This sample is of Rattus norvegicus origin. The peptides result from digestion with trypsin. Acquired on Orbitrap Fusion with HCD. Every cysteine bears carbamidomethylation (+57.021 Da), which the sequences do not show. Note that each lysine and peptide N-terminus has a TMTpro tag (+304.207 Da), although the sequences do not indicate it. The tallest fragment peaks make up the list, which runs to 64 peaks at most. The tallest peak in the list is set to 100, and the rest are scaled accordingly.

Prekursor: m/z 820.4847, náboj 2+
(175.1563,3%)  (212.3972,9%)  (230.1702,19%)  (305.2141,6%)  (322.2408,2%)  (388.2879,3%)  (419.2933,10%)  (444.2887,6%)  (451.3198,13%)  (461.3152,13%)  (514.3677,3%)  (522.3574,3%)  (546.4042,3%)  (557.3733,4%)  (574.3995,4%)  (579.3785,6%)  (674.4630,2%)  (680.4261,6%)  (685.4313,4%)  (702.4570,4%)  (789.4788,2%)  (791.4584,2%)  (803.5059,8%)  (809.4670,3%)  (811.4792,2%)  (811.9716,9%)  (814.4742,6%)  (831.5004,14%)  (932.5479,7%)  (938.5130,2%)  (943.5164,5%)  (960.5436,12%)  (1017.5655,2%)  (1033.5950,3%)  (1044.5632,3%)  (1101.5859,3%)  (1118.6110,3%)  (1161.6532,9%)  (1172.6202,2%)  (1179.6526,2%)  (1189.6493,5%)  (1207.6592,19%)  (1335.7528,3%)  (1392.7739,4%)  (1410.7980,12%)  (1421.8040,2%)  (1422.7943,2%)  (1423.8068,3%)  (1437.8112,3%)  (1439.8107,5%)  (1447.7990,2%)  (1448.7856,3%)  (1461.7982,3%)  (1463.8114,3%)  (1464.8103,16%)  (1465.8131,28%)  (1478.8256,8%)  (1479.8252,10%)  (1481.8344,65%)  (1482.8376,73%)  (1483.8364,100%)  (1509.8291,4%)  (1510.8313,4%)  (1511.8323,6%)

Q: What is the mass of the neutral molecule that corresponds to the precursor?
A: Neutral mass = 2 × (m/z − 1.00728) = 1638.955 Da.

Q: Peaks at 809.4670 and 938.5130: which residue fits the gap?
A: The peaks are 129.0460 apart, matching glutamate (E) with residue mass 129.0426.

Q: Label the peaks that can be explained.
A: 305.2141 is tag ion, 451.3198 is y1, 461.3152 is b1, 522.3574 is y2, 546.4042 is a2, 557.3733 is b2-17, 574.3995 is b2, 579.3785 is y3, 674.4630 is a3, 680.4261 is y4, 685.4313 is b3-17, 702.4570 is b3, 791.4584 is y5-18, 803.5059 is a4, 809.4670 is y5, 811.4792 is prec-18^2, 811.9716 is prec-17^2, 814.4742 is b4-17, 831.5004 is b4, 932.5479 is a5, 938.5130 is y6, 943.5164 is b5-17, 960.5436 is b5, 1044.5632 is b6-17, 1101.5859 is b7-17, 1118.6110 is b7, 1161.6532 is y8-18, 1172.6202 is b8-17, 1179.6526 is y8, 1189.6493 is b8

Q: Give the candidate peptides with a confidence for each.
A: RLQEETGAK [99%]

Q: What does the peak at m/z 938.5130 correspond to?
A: The ion y6 accounts for m/z 938.5130: the last 6 residues (EETGAK), charge 1+.

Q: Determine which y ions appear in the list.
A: y1, y2, y3, y4, y5, y6 and y8.

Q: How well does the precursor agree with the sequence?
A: We calculate m/z 820.4848, so the error is -0.1 ppm.

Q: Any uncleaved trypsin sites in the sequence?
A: Missed after R1; count 1.